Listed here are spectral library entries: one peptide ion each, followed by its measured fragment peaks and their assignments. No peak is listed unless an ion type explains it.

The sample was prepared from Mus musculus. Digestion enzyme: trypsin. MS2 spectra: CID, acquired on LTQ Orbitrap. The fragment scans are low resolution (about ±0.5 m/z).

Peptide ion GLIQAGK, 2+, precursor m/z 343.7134
143.12[0.24] a2
171.08[0.24] b2
187.11[0.12] y2-NH3
204.14[0.06] y2
258.78[0.17] y5^2
275.25[0.07] y3
284.28[0.14] b3
403.35[0.25] y4
404.36[0.03] y4 M+1
412.34[0.04] b4
483.38[0.04] b5
499.38[0.34] y5-NH3
500.38[0.12] y5-NH3 M+1
516.36[1.00] y5
517.37[0.18] y5 M+1
540.42[0.03] b6
ID confidence: confident, 98%

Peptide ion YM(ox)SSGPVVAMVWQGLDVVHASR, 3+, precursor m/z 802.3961
470.33[0.06] y4
542.37[0.04] b5
746.60[0.08] b14-H2O^2
783.48[0.06] y7
834.63[0.06] y15^2
932.89[0.14] y17^2
953.70[0.11] y9
954.88[0.05] y9 M+1
961.22[0.20] y18^2
1004.80[0.21] y19^2
1039.38[0.11] b10
1048.25[1.00] y20^2
1121.68[0.05] y21^2
ID confidence: confident, 99%